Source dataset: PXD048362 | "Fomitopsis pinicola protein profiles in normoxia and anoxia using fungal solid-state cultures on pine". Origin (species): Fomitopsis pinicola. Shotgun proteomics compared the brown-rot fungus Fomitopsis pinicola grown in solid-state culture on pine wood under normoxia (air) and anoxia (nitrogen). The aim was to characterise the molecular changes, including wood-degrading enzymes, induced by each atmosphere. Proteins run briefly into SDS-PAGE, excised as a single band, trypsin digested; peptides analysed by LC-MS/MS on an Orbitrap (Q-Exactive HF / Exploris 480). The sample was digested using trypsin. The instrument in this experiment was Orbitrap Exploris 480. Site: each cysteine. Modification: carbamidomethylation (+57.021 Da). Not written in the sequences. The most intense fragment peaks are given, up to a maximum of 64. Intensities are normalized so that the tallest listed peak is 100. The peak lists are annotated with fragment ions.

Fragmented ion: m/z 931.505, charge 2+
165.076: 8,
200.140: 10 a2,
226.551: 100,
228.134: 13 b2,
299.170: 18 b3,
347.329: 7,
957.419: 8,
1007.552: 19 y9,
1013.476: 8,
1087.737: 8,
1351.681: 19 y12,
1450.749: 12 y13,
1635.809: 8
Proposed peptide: NIALVSQEPTLYSGTIR (probable)
Monoisotopic mass: 1860.9945 Da; Bonds covered: 5 of 16; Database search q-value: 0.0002